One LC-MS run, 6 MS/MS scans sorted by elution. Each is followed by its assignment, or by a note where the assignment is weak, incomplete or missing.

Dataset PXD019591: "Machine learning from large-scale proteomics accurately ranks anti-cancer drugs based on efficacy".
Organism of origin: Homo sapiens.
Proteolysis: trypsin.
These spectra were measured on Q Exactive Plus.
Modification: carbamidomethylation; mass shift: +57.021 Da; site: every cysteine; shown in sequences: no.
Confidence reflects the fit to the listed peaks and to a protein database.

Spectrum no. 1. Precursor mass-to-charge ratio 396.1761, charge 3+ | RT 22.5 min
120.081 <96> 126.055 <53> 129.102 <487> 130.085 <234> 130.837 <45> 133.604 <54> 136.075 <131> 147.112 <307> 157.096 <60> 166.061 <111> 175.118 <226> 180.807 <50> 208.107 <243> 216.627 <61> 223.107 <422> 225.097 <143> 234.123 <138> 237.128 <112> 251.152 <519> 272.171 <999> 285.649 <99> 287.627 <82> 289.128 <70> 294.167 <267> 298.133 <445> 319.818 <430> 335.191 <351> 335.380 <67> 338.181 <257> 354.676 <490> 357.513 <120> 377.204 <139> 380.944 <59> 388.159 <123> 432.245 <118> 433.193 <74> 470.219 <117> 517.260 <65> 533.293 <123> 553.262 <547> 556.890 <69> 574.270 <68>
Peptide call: LHSYSS[Phospho]PSTK (55%); LHSYS[Phospho]SPSTK (30%); LHSY[Phospho]SSPSTK (10%)
The site of the modification is ambiguous.
Explained peaks (first sequence): {"y_1 +K": 147.112, "y_3 +ST": 335.191, "y_4 +P": 432.245, "y_4²⁺": 216.627, "b_2 +LH": 251.152, "b_3 +S": 338.181, "y_1-H2O": 129.102, "y_1-NH3": 130.085, "int HSY": 388.159, "Y immonium": 136.075}

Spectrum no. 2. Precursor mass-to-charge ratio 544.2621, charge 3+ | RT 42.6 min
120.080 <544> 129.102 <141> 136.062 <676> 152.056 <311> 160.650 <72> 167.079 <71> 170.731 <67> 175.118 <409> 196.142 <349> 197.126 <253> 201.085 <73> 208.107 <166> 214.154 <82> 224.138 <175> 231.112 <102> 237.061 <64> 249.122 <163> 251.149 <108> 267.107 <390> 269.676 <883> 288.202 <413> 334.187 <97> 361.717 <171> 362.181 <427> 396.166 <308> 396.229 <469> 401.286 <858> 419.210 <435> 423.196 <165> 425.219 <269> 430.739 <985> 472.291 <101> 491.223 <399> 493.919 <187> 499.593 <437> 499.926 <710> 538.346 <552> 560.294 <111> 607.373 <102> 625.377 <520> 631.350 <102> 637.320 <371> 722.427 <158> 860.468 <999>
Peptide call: QLHEFSS[Phospho]PSHLLR (95%)
Explained peaks: {"y_1 +R": 175.118, "y_2 +L": 288.202, "y_3 +L": 401.286, "y_4 +H": 538.346, "y_4²⁺": 269.676, "y_5 +S": 625.377, "y_6 +P": 722.427, "y_6²⁺": 361.717, "y_5-H2O": 607.373, "y_7-H3PO4²⁺": 396.229, "b_2-H2O": 224.138, "b_3-NH3": 362.181, "b_4-NH3": 491.223, "a_2": 214.154, "int LH": 251.149, "int HE": 267.107, "F immonium": 120.080}

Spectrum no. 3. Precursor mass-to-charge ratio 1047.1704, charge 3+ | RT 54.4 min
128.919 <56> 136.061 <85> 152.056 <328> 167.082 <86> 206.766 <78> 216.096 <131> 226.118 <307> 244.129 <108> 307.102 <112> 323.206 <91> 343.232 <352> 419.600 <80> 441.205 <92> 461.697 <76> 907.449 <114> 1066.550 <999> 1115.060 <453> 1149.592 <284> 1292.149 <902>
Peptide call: GSVSQPSTPS[Phospho]PPKPTGIFQTSANSSFEPVK (50%)
Explained peaks: {"y_3 +PVK": 343.232, "y_8": 907.449, "y_20²⁺": 1066.550, "b_3 +GSV": 244.129, "y_22-H3PO4²⁺": 1149.592, "y_25-H3PO4²⁺": 1292.149, "b_3-H2O": 226.118, "b_5-H2O": 441.205, "int SQ": 216.096, "int PPK": 323.206}

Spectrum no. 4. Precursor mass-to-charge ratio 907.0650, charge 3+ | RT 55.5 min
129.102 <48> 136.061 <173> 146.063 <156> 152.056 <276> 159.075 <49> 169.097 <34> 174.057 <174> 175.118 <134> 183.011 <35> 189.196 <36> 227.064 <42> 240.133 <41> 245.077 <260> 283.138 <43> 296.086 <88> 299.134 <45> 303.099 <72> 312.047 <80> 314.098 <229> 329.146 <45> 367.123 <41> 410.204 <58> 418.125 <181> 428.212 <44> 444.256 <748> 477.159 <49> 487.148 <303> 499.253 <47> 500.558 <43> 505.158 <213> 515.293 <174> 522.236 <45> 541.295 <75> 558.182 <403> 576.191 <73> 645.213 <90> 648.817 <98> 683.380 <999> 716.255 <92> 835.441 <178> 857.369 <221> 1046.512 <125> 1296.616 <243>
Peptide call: [Acetyl]-MEDSASASLSSAAATGTSTST[Phospho]PAAPTAR (25%); [Acetyl]-MEDSASASLSSAAATGTS[Phospho]TSTPAAPTAR (20%); [Acetyl]-MEDSASASLSSAAATGTSTS[Phospho]TPAAPTAR (15%); [Acetyl]-MEDSASASLSSAAATGTST[Phospho]STPAAPTAR (10%)
The site of the modification is ambiguous.
Explained peaks (first sequence): {"y_1 +R": 175.118, "y_4 +PTA": 444.256, "y_5 +A": 515.293, "y_7 +PA": 683.380, "b_1 +[Acetyl]-M": 174.057, "b_2 +E": 303.099, "b_3 +D": 418.125, "b_4 +S": 505.158, "b_5 +A": 576.191, "b_4-H2O": 487.148, "b_5-H2O": 558.182, "b_6-H2O": 645.213, "b_7-H2O": 716.255, "a_1": 146.063, "int SA": 159.075, "int PA": 169.097, "int ED-H2O": 227.064, "int PAA": 240.133, "int ED": 245.077}

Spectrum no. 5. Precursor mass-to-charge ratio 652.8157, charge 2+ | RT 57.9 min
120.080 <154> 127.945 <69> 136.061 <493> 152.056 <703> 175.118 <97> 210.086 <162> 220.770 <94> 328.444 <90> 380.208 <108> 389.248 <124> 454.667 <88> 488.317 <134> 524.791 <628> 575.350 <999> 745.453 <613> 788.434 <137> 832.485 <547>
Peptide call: ASS[Phospho]FSGISVLTR (80%); AS[Phospho]SFSGISVLTR (20%)
The site of the modification is ambiguous.
Explained peaks (first sequence): {"y_1 +R": 175.118, "y_3 +LT": 389.248, "y_4 +V": 488.317, "y_5 +S": 575.350, "y_7 +GI": 745.453, "y_8 +S": 832.485, "y_10-H3PO4²⁺": 524.791, "F immonium": 120.080}

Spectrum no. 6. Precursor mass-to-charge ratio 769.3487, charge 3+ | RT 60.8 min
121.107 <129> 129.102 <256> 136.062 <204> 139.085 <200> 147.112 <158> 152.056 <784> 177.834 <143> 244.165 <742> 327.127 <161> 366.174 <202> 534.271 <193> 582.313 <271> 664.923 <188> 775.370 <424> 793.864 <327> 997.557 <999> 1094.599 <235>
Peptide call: IDHLSSS[Phospho]APGS[Phospho]PPDLLESVPK (30%); IDHLS[Phospho]SSAPGS[Phospho]PPDLLESVPK (25%); IDHLSS[Phospho]SAPGS[Phospho]PPDLLESVPK (25%)
The site of the modification is ambiguous.
Explained peaks (first sequence): {"y_1 +K": 147.112, "y_2 +P": 244.165, "y_9": 997.557, "y_10 +P": 1094.599, "b_3 +IDH": 366.174, "y_1-H2O": 129.102, "y_11-H3PO4²⁺": 582.313}